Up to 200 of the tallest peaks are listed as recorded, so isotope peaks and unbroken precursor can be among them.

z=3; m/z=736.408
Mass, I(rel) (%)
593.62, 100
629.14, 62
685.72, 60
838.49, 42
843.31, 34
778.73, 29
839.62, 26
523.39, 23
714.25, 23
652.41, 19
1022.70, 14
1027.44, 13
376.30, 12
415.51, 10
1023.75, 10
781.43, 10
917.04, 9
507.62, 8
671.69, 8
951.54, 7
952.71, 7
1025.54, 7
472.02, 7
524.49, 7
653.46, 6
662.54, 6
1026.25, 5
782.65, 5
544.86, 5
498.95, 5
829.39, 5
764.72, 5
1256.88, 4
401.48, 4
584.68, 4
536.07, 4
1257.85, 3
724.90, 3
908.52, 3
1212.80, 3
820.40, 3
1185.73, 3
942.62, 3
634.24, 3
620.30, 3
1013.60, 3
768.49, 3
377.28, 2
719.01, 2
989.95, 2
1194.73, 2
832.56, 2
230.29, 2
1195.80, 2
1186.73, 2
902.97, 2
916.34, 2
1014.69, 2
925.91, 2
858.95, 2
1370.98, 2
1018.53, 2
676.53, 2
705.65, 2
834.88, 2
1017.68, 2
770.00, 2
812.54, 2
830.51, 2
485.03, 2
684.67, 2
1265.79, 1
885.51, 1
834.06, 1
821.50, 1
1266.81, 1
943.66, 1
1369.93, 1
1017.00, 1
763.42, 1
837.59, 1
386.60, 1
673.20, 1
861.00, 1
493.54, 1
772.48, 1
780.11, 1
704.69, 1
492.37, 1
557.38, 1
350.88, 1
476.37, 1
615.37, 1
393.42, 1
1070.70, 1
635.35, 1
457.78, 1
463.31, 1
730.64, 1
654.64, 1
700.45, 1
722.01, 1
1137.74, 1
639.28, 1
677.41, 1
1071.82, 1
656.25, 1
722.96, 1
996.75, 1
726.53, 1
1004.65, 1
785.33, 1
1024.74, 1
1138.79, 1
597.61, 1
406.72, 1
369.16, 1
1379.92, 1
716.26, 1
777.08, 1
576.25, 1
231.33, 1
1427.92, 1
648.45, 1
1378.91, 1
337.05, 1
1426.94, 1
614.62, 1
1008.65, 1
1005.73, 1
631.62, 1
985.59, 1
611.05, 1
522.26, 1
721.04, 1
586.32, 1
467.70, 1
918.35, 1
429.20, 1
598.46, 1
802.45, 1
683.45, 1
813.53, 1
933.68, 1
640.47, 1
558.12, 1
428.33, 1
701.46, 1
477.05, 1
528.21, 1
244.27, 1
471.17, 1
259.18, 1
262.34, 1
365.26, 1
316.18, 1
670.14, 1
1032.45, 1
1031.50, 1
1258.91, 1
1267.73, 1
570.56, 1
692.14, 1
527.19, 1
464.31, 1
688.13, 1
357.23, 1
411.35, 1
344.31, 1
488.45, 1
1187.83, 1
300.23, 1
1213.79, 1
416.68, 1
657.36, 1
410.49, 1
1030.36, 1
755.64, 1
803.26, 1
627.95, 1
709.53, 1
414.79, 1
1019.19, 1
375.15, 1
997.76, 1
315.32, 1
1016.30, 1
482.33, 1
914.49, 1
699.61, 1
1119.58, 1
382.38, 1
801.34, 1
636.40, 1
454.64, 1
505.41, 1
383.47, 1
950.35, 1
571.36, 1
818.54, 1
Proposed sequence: [TMT6plex]-RISNEIAGDALGEEFK[TMT6plex] - high
Molecular formula: C91[13C]8H161N23[15N]2O31
Calculated mass: 2206.1999 Da
Bonds covered: 11 of 15
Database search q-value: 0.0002
Precursor neutral mass: 2206.202 Da
Stretches of unproven order: R1-E5
Peak identities: 593.62 is b9^2; 629.14 is b10^2; 685.72 is b11^2; 838.49 is y5; 843.31 is b14^2; 778.73 is b13^2; 839.62 is y5 isotope; 523.39 is y2; 714.25 is b12^2; 652.41 is y3; 1022.70 is y7; 376.30 is y1; 415.51 is b5^2; 1023.75 is y7 isotope; 781.43 is y4; 507.62 is b7^2; 951.54 is y6; 524.49 is y2 isotope; 653.46 is y3 isotope; 829.39 is b5; 536.07 is b8^2; 820.40 is y5-H2O; 1185.73 is b9; 942.62 is b6; 1013.60 is b7; 377.28 is y1 isotope; 1194.73 is y9; 1186.73 is b9 isotope; 1014.69 is b7 isotope; 830.51 is b5 isotope; 821.50 is y5-H2O isotope; 943.66 is b6 isotope

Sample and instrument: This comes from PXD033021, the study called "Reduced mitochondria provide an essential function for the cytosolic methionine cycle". The sample analysed here came from Paratrimastix pyriformis. Experimental condition: material: cells; tmt channels: differential centrifugation subcellular fractions (LOPIT). Protease used: trypsin. Instrument and fragmentation method: Orbitrap Fusion, CID. Fragment masses are of low resolution, good to about 0.5 m/z.